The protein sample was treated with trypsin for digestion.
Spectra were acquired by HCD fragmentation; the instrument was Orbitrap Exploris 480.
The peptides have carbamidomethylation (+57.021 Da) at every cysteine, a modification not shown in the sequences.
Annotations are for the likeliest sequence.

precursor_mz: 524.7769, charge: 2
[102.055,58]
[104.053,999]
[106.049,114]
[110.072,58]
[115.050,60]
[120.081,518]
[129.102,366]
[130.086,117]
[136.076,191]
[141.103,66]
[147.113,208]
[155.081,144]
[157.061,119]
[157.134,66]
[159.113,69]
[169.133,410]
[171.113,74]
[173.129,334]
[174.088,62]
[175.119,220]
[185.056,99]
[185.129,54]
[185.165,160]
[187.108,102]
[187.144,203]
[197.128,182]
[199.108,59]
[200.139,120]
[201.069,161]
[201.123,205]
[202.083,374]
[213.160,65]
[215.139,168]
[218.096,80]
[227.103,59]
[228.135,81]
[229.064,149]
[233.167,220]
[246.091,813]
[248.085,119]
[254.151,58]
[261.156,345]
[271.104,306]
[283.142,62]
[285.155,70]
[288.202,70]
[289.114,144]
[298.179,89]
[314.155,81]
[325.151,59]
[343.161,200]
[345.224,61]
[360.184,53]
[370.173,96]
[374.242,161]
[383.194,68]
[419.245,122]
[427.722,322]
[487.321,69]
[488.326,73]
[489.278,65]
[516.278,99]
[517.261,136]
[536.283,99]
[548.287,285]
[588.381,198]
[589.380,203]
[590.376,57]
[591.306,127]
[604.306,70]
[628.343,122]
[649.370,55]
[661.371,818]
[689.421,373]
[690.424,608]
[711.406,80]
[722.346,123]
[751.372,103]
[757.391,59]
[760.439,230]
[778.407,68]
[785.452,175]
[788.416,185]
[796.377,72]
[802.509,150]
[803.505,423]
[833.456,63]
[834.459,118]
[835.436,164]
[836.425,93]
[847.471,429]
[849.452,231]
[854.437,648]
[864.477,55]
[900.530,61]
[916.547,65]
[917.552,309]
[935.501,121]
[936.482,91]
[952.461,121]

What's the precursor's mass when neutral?
1047.539 Da, the result of (m/z minus 1.00728) times 2.

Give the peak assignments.
175.119 (y1); 288.202 (y2); 419.245 (y3); 548.287 (y4); 661.371 (y5); 760.439 (y6); 847.471 (y7); 202.083 (b2); 289.114 (b3); 185.056 (b2-NH3); 271.104 (b3-H2O); 370.173 (b4-H2O); 174.088 (a2); 102.055 (E immonium); 104.053 (M immonium)

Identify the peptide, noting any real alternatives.
SNSVLEMLR
Posterior probability: 0.99
Alternative assignments: none close
Probable second peptide in the scan: MNITTLLNK, 2+, precursor 524.30. Ions: 147.113 (y1); 246.091 (b2); 261.156 (y2); 374.242 (y3); 487.321 (y4); 689.421 (y6); 802.509 (y7); 916.547 (y8)